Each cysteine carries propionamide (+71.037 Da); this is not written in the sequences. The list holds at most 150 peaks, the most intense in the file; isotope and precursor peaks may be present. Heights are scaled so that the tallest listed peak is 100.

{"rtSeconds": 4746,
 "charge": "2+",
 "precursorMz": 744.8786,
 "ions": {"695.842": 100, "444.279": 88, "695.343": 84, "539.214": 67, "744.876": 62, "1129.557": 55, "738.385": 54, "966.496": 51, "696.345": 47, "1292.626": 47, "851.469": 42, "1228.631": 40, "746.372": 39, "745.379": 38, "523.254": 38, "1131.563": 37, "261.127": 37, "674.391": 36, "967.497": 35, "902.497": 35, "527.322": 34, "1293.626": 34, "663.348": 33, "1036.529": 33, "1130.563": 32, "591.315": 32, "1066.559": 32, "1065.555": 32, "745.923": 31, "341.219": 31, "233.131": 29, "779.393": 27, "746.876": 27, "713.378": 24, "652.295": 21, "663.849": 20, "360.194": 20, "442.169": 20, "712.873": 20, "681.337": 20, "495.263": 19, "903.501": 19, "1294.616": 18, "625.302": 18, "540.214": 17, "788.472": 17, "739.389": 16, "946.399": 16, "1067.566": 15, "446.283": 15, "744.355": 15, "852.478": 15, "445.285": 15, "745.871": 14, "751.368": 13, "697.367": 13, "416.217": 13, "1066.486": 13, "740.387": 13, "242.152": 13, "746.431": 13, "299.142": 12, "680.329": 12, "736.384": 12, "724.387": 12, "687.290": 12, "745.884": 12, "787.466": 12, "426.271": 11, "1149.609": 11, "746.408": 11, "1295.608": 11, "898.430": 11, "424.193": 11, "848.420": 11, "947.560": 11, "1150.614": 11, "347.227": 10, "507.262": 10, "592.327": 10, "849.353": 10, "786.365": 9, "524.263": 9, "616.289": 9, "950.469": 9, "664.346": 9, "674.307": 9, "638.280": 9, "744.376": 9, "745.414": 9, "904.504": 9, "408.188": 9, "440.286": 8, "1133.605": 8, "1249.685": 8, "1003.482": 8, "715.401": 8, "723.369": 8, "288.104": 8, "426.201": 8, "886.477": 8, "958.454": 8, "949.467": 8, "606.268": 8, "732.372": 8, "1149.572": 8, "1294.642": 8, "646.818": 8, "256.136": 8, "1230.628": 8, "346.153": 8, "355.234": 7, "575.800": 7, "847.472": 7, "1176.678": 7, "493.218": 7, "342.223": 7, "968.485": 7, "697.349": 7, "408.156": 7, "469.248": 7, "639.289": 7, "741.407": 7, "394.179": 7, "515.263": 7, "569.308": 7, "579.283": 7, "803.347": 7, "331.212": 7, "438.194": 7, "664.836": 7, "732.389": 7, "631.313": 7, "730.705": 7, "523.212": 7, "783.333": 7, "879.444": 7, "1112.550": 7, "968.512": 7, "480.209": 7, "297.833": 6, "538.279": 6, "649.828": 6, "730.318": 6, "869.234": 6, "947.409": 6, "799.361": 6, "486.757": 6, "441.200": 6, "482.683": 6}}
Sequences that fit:
- VPYYDLFM[Oxidation]PSLK (98%)
Mods: oxidation on M8 | Monoisotopic mass: 1487.7370 Da | Error: +3.8 ppm | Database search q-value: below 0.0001 | Order not fixed by the main ion series: S10-K12
Assignments:
| m/z | ion |
|---|---|
| 347.23 | y3 |
| 444.28 | y4 |
| 591.32 | y5 |
| 738.39 | y6 |
| 851.47 | y7 |
| 966.50 | y8 |
| 1129.56 | y9 |
| 1292.63 | y10 |
| 646.82 | y10++ |
| 695.34 | y11++ |
| 360.19 | b3 |
| 523.25 | b4 |
| 638.28 | b5 |
| 751.37 | b6 |
| 898.43 | b7 |
| 426.27 | y4-H2O |
| 527.32 | y5-CH4SO |
| 674.39 | y6-CH4SO |
| 787.47 | y7-CH4SO |
| 902.50 | y8-CH4SO |
| 949.47 | y8-NH3 |
| 1065.56 | y9-CH4SO |
| 1112.55 | y9-NH3 |
| 1228.63 | y10-CH4SO |
| 495.26 | a4 |
| 723.37 | a6 |
| 712.87 | parent-CH4SO++ |
| 744.88 | parent++ |
| 539.21 | internal PYYD |
| 652.30 | internal PYYDL |
| 799.36 | internal PYYDLF |
| 445.29 | y4 isotope |
| 540.21 | internal PYYD isotope |
| 639.29 | b5 isotope |
| 695.84 | y11++ isotope |
| 696.35 | y11++ 2nd isotope |
| 713.38 | parent-CH4SO++ isotope |
| 739.39 | y6 isotope |
| 740.39 | y6 2nd isotope |
| 745.38 | parent++ isotope |
| 745.88 | parent++ 2nd isotope |
| 852.48 | y7 isotope |
| 903.50 | y8-CH4SO isotope |
| 904.50 | y8-CH4SO 2nd isotope |
| 950.47 | y8-NH3 isotope |
| 967.50 | y8 isotope |
| 1066.56 | y9-CH4SO isotope |
| 1067.57 | y9-CH4SO 2nd isotope |
| 1130.56 | y9 isotope |
| 1131.56 | y9 2nd isotope |
| 1293.63 | y10 isotope |

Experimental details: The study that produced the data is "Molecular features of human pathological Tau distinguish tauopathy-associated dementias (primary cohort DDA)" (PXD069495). The sample material stems from Homo sapiens. Protein cleavage by trypsin. Acquired on timsTOF Pro.